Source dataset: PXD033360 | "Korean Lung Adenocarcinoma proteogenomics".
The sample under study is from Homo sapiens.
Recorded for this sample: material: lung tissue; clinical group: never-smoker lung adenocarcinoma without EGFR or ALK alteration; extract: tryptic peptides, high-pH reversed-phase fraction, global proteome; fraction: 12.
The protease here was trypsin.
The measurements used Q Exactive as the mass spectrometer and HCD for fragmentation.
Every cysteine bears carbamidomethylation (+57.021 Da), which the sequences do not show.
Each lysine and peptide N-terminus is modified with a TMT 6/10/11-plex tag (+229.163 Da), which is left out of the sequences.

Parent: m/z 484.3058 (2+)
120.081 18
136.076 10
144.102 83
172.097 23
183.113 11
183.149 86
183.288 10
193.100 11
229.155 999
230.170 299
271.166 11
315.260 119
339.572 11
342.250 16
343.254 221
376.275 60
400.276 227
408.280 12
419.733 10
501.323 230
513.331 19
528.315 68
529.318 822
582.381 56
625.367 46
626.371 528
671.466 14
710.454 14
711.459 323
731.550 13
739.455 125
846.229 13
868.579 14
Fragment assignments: y(2) 229.16, b(3) 529.32, b(4) 626.37, a(5) 711.46, tag ion 230.17, a(3) 501.32, b(2) 400.28, b(1) 343.25, b(5) 739.46, a(1) 315.26
Possible identities: {"LGEPLPI": "high, 90%", "LGEPIPI": "very low, 5%"}
Leucine and isoleucine cannot be told apart here.
Modified residues: only the fixed ones
Error: +1.8 ppm
Explained intensity: 86%
Bond coverage: 5 of 6